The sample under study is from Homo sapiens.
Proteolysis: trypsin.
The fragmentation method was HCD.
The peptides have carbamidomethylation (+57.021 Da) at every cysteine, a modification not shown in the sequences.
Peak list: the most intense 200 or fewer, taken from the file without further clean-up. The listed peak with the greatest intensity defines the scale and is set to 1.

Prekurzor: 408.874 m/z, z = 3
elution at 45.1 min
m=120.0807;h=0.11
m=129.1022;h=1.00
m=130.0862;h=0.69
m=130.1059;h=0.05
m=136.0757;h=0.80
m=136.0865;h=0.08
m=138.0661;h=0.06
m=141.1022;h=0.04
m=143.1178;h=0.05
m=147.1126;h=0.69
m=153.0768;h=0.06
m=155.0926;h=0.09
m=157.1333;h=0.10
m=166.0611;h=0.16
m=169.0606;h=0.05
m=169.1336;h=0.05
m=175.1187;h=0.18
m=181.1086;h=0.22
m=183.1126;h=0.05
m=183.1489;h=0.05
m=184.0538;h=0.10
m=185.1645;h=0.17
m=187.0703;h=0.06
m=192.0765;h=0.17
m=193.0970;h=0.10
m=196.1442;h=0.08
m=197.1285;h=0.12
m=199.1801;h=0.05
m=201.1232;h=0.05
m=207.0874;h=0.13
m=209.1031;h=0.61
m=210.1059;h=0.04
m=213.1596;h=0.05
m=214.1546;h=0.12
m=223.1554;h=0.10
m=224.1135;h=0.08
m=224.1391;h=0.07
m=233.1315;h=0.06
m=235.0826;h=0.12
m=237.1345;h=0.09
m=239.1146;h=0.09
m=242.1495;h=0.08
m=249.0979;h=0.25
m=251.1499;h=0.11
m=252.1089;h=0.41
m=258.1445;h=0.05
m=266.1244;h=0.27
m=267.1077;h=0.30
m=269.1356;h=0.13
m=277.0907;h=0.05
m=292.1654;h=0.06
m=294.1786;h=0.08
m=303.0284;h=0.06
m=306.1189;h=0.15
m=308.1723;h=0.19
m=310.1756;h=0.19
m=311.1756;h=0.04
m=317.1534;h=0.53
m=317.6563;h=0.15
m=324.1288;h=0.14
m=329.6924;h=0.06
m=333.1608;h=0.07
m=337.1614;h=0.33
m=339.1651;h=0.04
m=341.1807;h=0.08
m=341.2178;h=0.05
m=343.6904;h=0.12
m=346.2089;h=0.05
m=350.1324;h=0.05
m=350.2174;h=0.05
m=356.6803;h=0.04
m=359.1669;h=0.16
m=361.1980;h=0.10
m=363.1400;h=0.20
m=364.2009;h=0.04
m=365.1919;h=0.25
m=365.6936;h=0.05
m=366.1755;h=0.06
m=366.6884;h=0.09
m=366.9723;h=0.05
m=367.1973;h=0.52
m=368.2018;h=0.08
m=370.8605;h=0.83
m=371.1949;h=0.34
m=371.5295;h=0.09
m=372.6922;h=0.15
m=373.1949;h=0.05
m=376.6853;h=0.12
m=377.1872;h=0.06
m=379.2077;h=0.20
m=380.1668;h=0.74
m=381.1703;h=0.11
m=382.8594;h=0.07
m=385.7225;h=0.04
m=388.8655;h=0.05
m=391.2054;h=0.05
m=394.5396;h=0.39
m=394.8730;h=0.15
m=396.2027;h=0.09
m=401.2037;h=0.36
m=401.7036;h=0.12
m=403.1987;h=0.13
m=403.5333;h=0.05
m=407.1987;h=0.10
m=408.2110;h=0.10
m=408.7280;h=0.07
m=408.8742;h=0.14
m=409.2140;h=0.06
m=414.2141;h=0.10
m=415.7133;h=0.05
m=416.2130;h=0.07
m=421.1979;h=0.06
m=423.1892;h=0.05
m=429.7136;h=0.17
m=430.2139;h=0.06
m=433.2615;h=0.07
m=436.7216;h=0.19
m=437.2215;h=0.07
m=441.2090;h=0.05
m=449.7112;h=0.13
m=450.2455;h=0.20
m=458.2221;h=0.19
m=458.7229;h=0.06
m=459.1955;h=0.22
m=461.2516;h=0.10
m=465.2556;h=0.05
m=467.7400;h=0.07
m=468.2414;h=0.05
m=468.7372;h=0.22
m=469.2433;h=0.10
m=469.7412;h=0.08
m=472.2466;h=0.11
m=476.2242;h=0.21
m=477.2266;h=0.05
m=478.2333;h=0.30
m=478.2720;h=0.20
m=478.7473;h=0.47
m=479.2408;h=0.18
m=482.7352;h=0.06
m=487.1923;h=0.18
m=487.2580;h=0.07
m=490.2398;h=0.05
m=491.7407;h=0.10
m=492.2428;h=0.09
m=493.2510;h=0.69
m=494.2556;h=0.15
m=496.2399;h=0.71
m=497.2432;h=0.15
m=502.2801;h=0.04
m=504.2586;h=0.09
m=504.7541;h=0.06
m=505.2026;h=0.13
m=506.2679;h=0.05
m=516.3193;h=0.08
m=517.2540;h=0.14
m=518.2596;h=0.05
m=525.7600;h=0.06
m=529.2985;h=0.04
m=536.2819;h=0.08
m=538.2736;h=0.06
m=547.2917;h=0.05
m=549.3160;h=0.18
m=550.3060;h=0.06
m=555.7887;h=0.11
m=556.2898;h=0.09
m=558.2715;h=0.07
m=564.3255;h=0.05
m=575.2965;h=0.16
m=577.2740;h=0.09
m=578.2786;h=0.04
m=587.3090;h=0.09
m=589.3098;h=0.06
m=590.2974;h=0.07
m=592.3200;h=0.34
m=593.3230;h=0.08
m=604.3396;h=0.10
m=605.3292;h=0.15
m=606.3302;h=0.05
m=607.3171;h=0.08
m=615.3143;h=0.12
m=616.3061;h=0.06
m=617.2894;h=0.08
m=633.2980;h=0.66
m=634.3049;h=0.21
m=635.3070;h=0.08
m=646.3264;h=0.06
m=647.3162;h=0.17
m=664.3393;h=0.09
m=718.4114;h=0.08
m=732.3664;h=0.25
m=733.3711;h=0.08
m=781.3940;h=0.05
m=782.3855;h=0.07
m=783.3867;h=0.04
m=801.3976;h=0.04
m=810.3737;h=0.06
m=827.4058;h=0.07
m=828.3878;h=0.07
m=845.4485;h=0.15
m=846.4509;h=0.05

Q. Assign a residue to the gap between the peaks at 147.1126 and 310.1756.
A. The residue mass of tyrosine (Y) is 163.0633, which matches the gap of 163.0630.

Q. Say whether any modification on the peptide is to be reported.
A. Yes, namely carbamylation on the N-terminus.

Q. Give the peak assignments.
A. 147.1126 y1 +K, 310.1756 y2 +Y, 367.1973 y3 +G, 496.2399 y4 +E, 633.2980 y5 +H, 317.1534 y5^2, 732.3664 y6 +V, 366.6884 y6^2, 845.4485 y7 +L, 487.2580 y8^2 +Q, 555.7887 y9^2 +H, 370.8605 y9^3, 252.1089 b2 +[+43.0058]-AH, 380.1668 b3 +Q, 493.2510 b4 +L, 592.3200 b5 +V, 365.1919 b6^2 +H, 429.7136 b7^2 +E, 458.2221 b8^2 +G, 129.1022 y1-H2O, 130.0862 y1-NH3, 292.1654 y2-H2O, 478.2333 y4-H2O, 478.7473 y8-NH3^2, 363.1400 b3-NH3, 476.2242 b4-NH3, 575.2965 b5-NH3, 356.6803 b6-NH3^2, 421.1979 b7-NH3^2, 449.7112 b8-NH3^2, 224.1135 a2, 465.2556 a4, 564.3255 a5, 403.1987 precursor-NH3^3, 408.8742 precursor^3, 169.0606 int EG-H2O, 185.1645 int LV-CO, 187.0703 int EG, 213.1596 int LV, 214.1546 int QL-CO, 237.1345 int VH, 239.1146 int HE-CO, 242.1495 int QL, 249.0979 int HE-H2O, 266.1244 int HQ, 267.1077 int HE, 306.1189 int HEG-H2O, 324.1288 int HEG, 341.2178 int QLV, 350.1324 int EGY, 350.2174 int LVH, 366.1755 int VHE, 379.2077 int HQL, 487.1923 int HEGY, 136.0757 Imm-Y, 130.1059 y1-H2O+i, 311.1756 y2+i, 317.6563 y5^2+i, 365.6936 b6^2+i, 368.2018 y3+i, 371.1949 y9^3+i, 371.5295 y9^3+2i, 381.1703 b3+i, 403.5333 precursor-NH3^3+i, 430.2139 b7^2+i, 458.7229 b8^2+i, 477.2266 b4-NH3+i, 479.2408 y4-H2O+i, 494.2556 b4+i, 497.2432 y4+i, 556.2898 y9^2+i, 593.3230 b5+i, 634.3049 y5+i, 635.3070 y5+2i, 733.3711 y6+i, 846.4509 y7+i

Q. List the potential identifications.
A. [+43.0058]-AHQLVHEGYK
Confidence: 99%